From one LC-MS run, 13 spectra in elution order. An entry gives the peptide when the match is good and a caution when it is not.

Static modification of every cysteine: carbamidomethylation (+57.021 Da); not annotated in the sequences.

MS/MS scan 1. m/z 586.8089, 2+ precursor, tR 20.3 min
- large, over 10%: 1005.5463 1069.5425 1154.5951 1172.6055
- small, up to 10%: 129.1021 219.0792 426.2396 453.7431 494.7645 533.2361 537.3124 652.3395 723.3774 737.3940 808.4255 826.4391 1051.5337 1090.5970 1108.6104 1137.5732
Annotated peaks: -
First choice: unassigned

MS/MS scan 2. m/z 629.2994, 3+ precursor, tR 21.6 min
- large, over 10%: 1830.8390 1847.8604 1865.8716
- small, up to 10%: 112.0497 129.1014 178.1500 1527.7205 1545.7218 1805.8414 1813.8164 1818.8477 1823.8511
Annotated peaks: -
First choice: no peptide assigned

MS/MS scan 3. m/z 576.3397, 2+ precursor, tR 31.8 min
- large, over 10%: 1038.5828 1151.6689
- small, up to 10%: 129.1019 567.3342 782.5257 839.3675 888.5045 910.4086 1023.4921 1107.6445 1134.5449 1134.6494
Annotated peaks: -
First choice: no peptide assigned

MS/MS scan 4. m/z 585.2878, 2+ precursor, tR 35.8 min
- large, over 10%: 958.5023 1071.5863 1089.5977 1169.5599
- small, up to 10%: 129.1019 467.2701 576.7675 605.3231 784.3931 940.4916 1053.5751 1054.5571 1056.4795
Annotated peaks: -
First choice: unknown

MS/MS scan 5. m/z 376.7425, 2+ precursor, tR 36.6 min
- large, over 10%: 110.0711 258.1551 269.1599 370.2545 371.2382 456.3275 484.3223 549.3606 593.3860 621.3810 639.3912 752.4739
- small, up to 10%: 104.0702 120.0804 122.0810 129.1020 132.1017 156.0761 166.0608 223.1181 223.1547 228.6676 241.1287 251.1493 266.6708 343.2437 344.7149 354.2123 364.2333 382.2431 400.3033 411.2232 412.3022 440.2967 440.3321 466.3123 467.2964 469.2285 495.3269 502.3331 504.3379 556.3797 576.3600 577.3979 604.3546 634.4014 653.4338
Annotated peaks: -
First choice: no reliable match

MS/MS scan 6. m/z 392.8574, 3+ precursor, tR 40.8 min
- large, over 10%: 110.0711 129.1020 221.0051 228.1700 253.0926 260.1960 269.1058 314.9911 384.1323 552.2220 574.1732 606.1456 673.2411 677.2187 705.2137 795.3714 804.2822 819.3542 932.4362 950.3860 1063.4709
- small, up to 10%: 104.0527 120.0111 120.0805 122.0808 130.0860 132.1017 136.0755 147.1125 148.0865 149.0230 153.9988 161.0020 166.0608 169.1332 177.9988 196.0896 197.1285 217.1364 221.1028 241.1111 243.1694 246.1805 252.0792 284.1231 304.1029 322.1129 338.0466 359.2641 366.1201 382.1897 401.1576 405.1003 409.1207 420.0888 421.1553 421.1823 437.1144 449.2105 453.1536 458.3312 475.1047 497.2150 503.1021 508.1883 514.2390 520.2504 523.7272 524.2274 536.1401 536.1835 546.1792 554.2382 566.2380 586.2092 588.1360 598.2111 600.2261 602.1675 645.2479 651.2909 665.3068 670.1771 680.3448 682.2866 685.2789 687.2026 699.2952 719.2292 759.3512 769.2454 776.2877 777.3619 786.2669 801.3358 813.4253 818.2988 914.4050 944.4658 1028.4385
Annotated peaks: -
First choice: unknown

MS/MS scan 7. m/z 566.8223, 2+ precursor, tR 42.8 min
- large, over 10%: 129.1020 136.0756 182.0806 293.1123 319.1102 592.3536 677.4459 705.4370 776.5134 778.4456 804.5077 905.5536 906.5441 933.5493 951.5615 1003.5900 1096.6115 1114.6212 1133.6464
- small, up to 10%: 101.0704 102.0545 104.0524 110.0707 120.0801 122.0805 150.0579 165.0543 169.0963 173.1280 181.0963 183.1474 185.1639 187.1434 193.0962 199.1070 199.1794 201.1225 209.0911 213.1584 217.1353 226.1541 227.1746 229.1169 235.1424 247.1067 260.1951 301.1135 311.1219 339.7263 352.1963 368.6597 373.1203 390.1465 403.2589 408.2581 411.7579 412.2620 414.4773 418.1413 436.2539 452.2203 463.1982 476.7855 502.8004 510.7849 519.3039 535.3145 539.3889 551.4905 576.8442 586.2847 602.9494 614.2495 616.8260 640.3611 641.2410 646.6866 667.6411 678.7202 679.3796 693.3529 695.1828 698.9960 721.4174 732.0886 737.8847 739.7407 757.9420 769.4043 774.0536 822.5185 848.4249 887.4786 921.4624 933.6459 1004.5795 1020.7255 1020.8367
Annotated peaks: 102.0545 [a1], 136.0756 [Y immonium], 182.0806 [y1], 199.1070 [a2], 209.0911 [b2-H2O], 293.1123 [y2-H2O], 311.1219 [y2], 411.7579 [b7²⁺], 436.2539 [b4-H2O], 592.3536 [b5-H2O], 679.3796 [y5], 705.4370 [b6-H2O], 778.4456 [y6], 804.5077 [b7-H2O], 822.5185 [b7], 906.5441 [y7], 933.5493 [b8-H2O], 951.5615 [b8], 1003.5900 [y8]
First choice: EPKVRIVEY (secure, 98%)

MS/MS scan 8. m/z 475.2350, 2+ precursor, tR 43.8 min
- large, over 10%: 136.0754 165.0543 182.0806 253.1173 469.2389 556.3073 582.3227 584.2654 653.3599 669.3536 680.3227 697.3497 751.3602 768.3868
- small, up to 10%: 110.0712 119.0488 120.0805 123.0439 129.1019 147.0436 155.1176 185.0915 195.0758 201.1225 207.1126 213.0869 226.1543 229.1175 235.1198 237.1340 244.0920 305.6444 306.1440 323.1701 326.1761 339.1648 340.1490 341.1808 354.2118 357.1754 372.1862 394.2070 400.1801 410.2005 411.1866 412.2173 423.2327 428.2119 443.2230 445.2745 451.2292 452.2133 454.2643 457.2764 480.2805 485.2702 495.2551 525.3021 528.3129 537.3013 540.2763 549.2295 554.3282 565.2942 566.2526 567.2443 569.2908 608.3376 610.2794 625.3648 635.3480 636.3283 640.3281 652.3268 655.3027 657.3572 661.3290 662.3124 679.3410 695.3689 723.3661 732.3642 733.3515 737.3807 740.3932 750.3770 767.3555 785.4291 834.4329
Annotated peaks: 136.0754 [Y immonium], 182.0806 [y1], 185.0915 [a2], 195.0758 [b2-H2O], 201.1225 [DL-CO internal], 213.0869 [b2], 226.1543 [PK internal], 229.1175 [DL internal], 235.1198 [b4²⁺], 244.0920 [QD internal], 253.1173 [y2], 323.1701 [b3-H2O], 341.1808 [b3], 354.2118 [PKQ internal], 357.1754 [QDL internal], 372.1862 [KQD internal], 428.2119 [QDLA internal], 451.2292 [b4-H2O], 452.2133 [b4-NH3], 469.2389 [b4], 485.2702 [KQDL internal], 566.2526 [b5-H2O], 567.2443 [b5-NH3], 582.3227 [PKQDL internal], 584.2654 [b5], 653.3599 [PKQDLA internal], 669.3536 [a6], 679.3410 [b6-H2O], 680.3227 [b6-NH3], 697.3497 [b6], 737.3807 [y6], 740.3932 [a7], 750.3770 [b7-H2O], 751.3602 [b7-NH3], 768.3868 [b7], 834.4329 [y7]
First choice: DPKQDLAY (probable, 95%)

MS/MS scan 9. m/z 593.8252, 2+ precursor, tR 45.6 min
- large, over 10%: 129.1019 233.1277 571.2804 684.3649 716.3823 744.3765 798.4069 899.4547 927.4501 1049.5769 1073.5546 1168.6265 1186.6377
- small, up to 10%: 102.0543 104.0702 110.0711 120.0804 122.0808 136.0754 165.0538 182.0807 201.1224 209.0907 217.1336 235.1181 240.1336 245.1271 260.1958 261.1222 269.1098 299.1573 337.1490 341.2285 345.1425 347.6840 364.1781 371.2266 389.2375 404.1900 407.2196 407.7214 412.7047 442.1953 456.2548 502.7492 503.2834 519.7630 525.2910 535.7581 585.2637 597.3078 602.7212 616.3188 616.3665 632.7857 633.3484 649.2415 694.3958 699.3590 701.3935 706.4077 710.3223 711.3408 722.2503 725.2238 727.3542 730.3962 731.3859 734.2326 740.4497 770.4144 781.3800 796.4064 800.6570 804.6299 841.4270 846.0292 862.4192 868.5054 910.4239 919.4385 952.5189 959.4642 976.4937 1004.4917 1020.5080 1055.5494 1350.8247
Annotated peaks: 102.0543 [E immonium], 260.1958 [y2], 341.2285 [b3], 371.2266 [y3-H2O], 389.2375 [y3], 456.2548 [b4], 503.2834 [y4], 519.7630 [b9-NH3²⁺], 571.2804 [b5], 616.3665 [y5], 684.3649 [b6], 731.3859 [y6], 770.4144 [a7], 781.3800 [b7-NH3], 798.4069 [b7], 899.4547 [a8], 910.4239 [b8-NH3], 927.4501 [b8], 1055.5494 [b9], 1186.6377 [prec]
First choice: RLADDLNEKI (secure, 99%)

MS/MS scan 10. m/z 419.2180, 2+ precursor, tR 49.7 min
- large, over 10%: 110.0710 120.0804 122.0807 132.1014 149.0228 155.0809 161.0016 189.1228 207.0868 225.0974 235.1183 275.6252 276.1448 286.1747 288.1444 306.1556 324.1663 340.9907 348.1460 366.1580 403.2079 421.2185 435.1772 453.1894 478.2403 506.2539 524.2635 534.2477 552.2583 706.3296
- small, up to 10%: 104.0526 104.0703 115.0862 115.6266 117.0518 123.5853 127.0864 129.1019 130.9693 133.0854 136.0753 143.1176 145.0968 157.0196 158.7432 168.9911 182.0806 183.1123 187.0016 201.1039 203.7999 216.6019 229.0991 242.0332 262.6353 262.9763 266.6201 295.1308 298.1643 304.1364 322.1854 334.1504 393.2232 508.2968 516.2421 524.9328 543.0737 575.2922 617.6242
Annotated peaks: 104.0526 [M immonium], 110.0710 [H immonium], 127.0864 [PG-CO internal], 132.1014 [y1], 155.0809 [PG internal], 189.1228 [y2], 201.1039 [a2], 207.0868 [HS-H2O internal], 225.0974 [HS internal], 229.0991 [b2], 235.1183 [PH internal], 286.1747 [y3], 306.1556 [HSV-H2O internal], 324.1663 [HSV internal], 348.1460 [b3-H2O], 366.1580 [b3], 421.2185 [PHSV internal], 435.1772 [b4-H2O], 453.1894 [b4], 524.2635 [a5], 534.2477 [b5-H2O], 552.2583 [b5], 575.2922 [PHSVPG internal], 706.3296 [b7]
First choice: MPHSVPGL (probable, 90%)

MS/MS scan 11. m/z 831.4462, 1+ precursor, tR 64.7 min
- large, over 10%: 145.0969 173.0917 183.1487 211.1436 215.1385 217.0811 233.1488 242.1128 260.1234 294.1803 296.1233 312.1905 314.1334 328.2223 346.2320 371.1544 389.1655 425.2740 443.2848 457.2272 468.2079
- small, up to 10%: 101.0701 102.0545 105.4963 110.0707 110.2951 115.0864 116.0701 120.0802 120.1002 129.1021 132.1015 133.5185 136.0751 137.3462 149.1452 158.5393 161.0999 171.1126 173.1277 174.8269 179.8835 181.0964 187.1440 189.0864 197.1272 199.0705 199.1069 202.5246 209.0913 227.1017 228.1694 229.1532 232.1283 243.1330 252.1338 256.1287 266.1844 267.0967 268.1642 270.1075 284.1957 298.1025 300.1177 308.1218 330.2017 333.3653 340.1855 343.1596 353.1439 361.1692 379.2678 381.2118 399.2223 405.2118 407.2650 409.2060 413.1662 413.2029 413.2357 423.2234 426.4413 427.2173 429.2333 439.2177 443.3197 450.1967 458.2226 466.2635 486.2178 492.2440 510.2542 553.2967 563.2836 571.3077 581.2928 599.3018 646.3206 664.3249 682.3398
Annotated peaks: 102.0545 [E immonium], 132.1015 [y1], 145.0969 [a2], 173.0917 [b2], 215.1385 [y2-H2O], 232.1283 [a3], 233.1488 [y2], 260.1234 [b3], 294.1803 [PLT-H2O internal], 296.1233 [SEP-H2O internal], 312.1905 [PLT internal], 314.1334 [SEP internal], 328.2223 [y3-H2O], 340.1855 [EPL internal], 346.2320 [y3], 361.1692 [a4], 371.1544 [b4-H2O], 389.1655 [b4], 425.2740 [y4-H2O], 427.2173 [SEPL internal], 443.2848 [y4], 458.2226 [a5], 468.2079 [b5-H2O], 486.2178 [b5], 571.3077 [a6], 581.2928 [b6-H2O], 599.3018 [b6], 682.3398 [b7-H2O]
First choice: TASEPLTL (probable, 95%)

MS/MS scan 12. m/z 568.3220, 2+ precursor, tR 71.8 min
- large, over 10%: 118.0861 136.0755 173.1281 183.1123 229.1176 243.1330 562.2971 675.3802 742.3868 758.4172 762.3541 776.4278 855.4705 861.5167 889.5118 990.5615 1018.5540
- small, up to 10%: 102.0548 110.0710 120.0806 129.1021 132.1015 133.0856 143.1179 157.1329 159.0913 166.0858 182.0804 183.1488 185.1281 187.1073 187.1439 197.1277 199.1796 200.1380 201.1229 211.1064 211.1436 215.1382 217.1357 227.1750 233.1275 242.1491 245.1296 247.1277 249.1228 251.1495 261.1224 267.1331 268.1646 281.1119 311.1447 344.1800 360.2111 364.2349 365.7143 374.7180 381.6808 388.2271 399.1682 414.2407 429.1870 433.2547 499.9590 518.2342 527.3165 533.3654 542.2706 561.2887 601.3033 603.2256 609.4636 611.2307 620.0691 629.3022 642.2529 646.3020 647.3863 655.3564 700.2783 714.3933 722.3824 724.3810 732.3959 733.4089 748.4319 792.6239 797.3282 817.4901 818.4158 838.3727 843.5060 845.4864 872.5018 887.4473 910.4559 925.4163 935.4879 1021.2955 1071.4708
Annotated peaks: 102.0548 [E immonium], 118.0861 [y1], 136.0755 [Y immonium], 187.1439 [IT-CO internal], 197.1277 [IT-H2O internal], 215.1382 [IT internal], 229.1176 [y2-H2O], 243.1330 [EI internal], 247.1277 [y2], 344.1800 [EIT internal], 360.2111 [y3], 433.2547 [b3], 562.2971 [b4], 647.3863 [a5], 675.3802 [b5], 748.4319 [a6], 758.4172 [b6-H2O], 776.4278 [b6], 861.5167 [a7], 889.5118 [b7], 990.5615 [a8], 1018.5540 [b8]
First choice: RLYEITIEV (probable, 95%)

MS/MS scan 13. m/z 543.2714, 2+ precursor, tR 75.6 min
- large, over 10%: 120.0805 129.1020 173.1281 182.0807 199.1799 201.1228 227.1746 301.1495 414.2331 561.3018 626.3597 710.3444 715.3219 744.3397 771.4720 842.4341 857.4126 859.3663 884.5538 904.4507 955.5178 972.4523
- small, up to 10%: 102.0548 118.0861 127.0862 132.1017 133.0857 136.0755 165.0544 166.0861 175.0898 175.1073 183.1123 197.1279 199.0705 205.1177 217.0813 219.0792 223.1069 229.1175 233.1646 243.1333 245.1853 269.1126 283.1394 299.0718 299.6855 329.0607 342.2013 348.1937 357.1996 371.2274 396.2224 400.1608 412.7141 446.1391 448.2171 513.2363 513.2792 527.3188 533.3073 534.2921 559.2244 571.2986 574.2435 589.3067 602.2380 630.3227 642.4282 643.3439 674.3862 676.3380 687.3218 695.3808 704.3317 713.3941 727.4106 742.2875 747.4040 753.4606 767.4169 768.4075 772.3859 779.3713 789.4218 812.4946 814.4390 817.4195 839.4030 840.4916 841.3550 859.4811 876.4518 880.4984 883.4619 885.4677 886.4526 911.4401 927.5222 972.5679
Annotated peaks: -
First choice: no peptide assigned

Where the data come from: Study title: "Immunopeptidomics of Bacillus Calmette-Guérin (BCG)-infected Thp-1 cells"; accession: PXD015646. Recorded for this sample: organism: Homo sapiens infected with Mycobacterium bovis BCG; strain: THP-1; material: macrophage-like cells (PMA-differentiated); treatment: infection with BCG-GFP; extract: HLA class I-bound peptides (W6/32 immunoprecipitation); fraction: pooled odd HPLC fractions. A protease was not used on the sample before the peptides were measured. Spectra from Orbitrap Fusion Lumos.